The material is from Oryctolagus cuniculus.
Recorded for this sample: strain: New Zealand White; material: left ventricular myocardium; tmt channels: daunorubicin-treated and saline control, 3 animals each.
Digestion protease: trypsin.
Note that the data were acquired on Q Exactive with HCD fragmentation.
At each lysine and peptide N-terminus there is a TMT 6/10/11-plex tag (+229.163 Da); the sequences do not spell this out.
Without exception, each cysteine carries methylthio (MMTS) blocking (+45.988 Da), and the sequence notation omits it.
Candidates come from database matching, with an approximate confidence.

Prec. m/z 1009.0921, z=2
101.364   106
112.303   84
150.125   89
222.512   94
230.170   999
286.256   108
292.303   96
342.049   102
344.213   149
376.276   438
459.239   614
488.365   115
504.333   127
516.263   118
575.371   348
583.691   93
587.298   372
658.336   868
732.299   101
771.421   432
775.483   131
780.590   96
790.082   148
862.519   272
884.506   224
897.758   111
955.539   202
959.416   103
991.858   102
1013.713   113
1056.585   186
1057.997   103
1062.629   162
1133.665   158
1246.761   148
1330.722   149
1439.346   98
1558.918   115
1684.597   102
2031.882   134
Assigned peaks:
mz,ion
230.170,whole tag
344.213,b1+
376.276,y1+
459.239,b2+
504.333,y2+
516.263,b3+
575.371,y3+
587.298,b4+
658.336,b5+
771.421,b6+
775.483,y5+
862.519,y6+
884.506,b7+
955.539,b8+
1056.585,b9+
1062.629,y8+
1133.665,y9+
1246.761,y10+
1558.918,y14+
Likeliest peptide: NDGAAILATVSSIAQK
Confidence in the match: 0.99
Theoretical neutral mass: 2016.1621 Da
Precursor mass error: +3.7 ppm
Explained intensity: 73%
Bonds covered: 14 of 15
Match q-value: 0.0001
Species: Oryctolagus cuniculus
Observed mass: 2016.170 Da
Order not shown by the fragments: S12-I13